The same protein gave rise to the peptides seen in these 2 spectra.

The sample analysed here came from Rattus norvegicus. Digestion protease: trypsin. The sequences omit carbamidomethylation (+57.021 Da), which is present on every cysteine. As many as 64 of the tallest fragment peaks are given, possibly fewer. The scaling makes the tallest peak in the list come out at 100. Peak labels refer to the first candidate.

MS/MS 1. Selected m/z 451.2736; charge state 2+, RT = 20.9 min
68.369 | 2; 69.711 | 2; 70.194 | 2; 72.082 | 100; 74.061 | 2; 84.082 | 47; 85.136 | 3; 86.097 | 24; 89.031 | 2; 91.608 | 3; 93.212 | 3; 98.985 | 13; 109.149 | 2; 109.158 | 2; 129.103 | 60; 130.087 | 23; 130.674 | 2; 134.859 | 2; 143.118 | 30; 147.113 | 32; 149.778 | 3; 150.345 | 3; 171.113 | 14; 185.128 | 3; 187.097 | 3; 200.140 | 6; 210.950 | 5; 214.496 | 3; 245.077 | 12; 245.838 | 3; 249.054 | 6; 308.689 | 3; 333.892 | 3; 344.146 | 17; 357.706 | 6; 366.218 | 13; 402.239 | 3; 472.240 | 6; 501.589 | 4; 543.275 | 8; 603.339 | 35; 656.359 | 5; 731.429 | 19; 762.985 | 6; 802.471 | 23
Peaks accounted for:
147.113  y1
603.339  y5
731.429  y6
366.218  y6++
802.471  y7
171.113  b2
543.275  b5
129.103  y1-H2O
130.087  y1-NH3
357.706  y6-NH3++
143.118  a2
200.140  AK internal
245.077  DE internal
344.146  DEV internal
472.240  KDEV internal
72.082  immonium V
84.082  immonium K-NH3
86.097  immonium L/I
Putative peptide: VAKDEVIK (confidence 95%)

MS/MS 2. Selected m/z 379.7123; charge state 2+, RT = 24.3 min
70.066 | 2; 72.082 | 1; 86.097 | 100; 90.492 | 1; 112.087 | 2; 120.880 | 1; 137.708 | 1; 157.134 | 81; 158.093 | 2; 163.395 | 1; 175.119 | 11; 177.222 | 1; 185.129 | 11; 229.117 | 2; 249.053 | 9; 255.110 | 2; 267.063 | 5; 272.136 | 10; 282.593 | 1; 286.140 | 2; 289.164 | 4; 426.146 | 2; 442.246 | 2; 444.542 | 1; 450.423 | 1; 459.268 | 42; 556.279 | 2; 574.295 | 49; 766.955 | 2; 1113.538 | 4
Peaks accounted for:
175.119  y1
289.164  y2
459.268  y4
574.295  y5
185.129  b2
158.093  y1-NH3
272.136  y2-NH3
442.246  y4-NH3
556.279  y5-H2O
157.134  a2
229.117  LD internal
286.140  LDG internal
86.097  immonium L/I
112.087  immonium R-NH3
Putative peptide: ALDGLNR (confidence 90%)

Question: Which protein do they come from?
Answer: 3-alpha-hydroxysteroid dehydrogenase (Akr1c9, P23457).

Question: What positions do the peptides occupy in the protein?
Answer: VAKDEVIK (29-36), ALDGLNR (295-301).

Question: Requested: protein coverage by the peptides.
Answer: The coverage comes to 15 of 322 residues, or 5%.